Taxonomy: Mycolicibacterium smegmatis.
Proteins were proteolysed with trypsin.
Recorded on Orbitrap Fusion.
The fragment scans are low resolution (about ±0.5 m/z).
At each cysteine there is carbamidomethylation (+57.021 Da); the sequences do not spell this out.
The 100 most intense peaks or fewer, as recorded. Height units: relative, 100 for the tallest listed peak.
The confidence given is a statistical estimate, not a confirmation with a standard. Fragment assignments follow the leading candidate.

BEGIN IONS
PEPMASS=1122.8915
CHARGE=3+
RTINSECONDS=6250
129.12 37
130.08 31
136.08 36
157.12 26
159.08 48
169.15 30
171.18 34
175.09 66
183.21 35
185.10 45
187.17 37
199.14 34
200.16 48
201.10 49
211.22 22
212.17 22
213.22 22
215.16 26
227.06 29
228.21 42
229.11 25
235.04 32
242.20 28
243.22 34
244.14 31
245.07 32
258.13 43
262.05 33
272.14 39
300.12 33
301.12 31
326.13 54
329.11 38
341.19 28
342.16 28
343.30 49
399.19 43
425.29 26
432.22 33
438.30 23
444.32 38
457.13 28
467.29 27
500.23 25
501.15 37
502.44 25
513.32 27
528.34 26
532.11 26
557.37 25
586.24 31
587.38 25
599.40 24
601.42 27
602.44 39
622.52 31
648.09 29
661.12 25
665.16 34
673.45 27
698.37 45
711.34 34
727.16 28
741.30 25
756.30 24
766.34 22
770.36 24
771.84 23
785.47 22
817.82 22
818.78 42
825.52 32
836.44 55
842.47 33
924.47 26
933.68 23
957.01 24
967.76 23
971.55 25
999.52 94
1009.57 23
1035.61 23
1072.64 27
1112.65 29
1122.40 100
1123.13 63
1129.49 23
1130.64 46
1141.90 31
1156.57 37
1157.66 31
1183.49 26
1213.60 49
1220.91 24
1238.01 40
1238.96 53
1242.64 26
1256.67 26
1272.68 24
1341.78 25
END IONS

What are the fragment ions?
175.09 = y1+ +R, 272.14 = y2+ +P, 444.32 = y4+ +AT, 501.15 = y5+ +G, 602.44 = y6+ +T, 836.44 = y8+ +SF, 500.23 = y9++ +Y, 1112.65 = y10+ +I, 1213.60 = y11+ +T, 1341.78 = y12+ +Q, 399.19 = b4+, 698.37 = b6+ +WL, 1256.67 = b11+, 785.47 = b14++ +LTV, 157.12 = y1-H2O+, 1009.57 = b9-NH3+, 185.10 = a2+, 300.12 = a3+, 999.52 = y9+ or y19++, 136.08 = imm(Y), 159.08 = imm(W)

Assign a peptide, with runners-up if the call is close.
VLDAWLGDRDDLTVVGDANQTIYSFTGATPR
How sure: 99%

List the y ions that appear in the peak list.
y1, y2, y4, y5, y6, y8, y9, y10, y11 and y12.

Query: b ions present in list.
b4, b6, b11 and b14.

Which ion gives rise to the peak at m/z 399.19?
m/z 399.19: b4+, the first 4 residues (VLDA), charge 1+.

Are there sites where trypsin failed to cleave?
Missed cleavages: 1; C-terminal to R9.